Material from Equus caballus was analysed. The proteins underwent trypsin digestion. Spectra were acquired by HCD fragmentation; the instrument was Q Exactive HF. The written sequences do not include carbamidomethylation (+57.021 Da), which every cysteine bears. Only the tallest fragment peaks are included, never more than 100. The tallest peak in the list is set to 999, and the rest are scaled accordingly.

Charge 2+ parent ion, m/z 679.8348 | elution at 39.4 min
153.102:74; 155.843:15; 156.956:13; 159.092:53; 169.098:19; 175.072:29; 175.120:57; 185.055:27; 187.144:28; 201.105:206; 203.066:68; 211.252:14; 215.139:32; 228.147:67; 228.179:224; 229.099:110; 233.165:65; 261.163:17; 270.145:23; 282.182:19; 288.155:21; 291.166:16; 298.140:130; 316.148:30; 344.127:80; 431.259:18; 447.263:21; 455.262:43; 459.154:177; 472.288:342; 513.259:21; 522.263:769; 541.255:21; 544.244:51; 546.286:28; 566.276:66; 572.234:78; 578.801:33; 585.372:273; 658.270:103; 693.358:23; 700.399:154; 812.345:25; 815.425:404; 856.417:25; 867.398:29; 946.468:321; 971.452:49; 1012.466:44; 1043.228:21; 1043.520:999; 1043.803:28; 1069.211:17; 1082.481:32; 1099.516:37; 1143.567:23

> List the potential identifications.
DSIPMDDIPSLR (prob. 99%)

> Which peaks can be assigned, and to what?
175.072 a_2+, 175.120 y_1+, 185.055 b_2-H2O+, 201.105 internal PM-CO, 203.066 b_2+, 229.099 internal PM, 288.155 a_3+, 298.140 b_3-H2O+, 316.148 b_3+, 344.127 internal PMD, 455.262 y_4-NH3+, 459.154 internal PMDD, 472.288 y_4+, 513.259 y_9-H2O++, 522.263 y_9++, 544.244 b_5+, 572.234 internal PMDDI, 578.801 y_10++, 585.372 y_5+, 700.399 y_6+, 815.425 y_7+, 946.468 y_8+, 1043.520 y_9+
Further peaks fit a co-eluting peptide: FLQDYFDGNLK (2+), giving 431.259 y_4+, 546.286 y_5+, 693.358 y_6+, 856.417 y_7+, 971.452 y_8+